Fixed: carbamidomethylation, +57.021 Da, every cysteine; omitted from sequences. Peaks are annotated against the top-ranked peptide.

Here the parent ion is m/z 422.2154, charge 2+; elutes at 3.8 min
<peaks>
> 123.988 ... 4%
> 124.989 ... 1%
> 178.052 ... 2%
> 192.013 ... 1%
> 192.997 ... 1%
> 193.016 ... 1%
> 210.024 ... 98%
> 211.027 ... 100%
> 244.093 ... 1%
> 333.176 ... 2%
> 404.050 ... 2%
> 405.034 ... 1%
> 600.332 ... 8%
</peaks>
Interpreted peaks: b2 = 244.09, y3 = 333.18, y6 = 600.33
Potential peptides:
1. DQGPIADK [0.90]
Elemental formula: C35H58N10O14
Matched intensity: 5%
Bond coverage: 2 of 7
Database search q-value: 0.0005
Taxon: Pseudomonas syringae

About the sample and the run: The biological material was derived from Pseudomonas syringae. Secretome of Pseudomonas syringae pv. actinidiae biovar 3 was compared after 24 h in hrp-inducing minimal medium with or without kiwifruit or tomato leaf extract. The study asks how plant signals and temperature affect type III secretion and protein secretion. Enzymatic digestion was performed using trypsin. MS instrument: TripleTOF 5600.